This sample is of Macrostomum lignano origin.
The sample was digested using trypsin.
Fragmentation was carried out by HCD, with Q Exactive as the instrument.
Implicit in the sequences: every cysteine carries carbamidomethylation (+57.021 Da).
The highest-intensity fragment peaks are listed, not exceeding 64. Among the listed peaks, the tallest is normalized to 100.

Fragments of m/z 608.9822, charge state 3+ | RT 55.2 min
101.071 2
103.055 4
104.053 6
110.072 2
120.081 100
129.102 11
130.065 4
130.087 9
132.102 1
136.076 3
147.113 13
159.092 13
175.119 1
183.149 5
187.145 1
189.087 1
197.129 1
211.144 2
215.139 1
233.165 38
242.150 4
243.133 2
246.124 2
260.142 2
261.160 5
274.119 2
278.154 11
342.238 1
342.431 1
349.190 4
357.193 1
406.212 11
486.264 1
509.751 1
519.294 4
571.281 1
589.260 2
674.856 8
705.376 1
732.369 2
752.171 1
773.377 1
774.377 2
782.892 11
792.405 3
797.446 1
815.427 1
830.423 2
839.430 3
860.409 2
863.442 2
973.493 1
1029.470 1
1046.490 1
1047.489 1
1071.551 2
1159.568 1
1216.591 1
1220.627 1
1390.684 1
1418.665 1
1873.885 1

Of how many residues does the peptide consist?
16 residues in total.

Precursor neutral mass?
1823.925 Da, which is the difference m/z − 1.00728 multiplied by 3.

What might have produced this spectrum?
FLTDSRELASWLGAMK - 0.99

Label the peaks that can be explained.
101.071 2 n/a
103.055 4 n/a
104.053 6 M immonium
110.072 2 n/a
120.081 100 F immonium
129.102 11 y(1)-18
130.065 4 n/a
130.087 9 y(1)-17
132.102 1 n/a
136.076 3 n/a
147.113 13 y(1)
159.092 13 W immonium
175.119 1 n/a
183.149 5 n/a
187.145 1 int LT-28
189.087 1 n/a
197.129 1 int LT-18
211.144 2 n/a
215.139 1 int LT
233.165 38 a(2)
242.150 4 int LGA
243.133 2 int EL
246.124 2 int SW-28
260.142 2 y(2)-18
261.160 5 b(2)
274.119 2 int SW
278.154 11 y(2)
342.238 1 n/a
342.431 1 n/a
349.190 4 y(3)
357.193 1 int WLG
406.212 11 y(4)
486.264 1 int SREL
509.751 1 n/a
519.294 4 y(5)
571.281 1 n/a
589.260 2 n/a
674.856 8 y(12)(2+)
705.376 1 y(6)
732.369 2 y(13)(2+)
752.171 1 n/a
773.377 1 n/a
774.377 2 y(14)-17(2+)
782.892 11 y(14)(2+)
792.405 3 y(7)
797.446 1 n/a
815.427 1 n/a
830.423 2 y(15)-18(2+)
839.430 3 y(15)(2+)
860.409 2 n/a
863.442 2 y(8)
973.493 1 n/a
1029.470 1 n/a
1046.490 1 n/a
1047.489 1 n/a
1071.551 2 n/a
1159.568 1 n/a
1216.591 1 n/a
1220.627 1 n/a
1390.684 1 n/a
1418.665 1 n/a
1873.885 1 n/a

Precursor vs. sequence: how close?
We calculate m/z 608.9819, so the error is +0.4 ppm.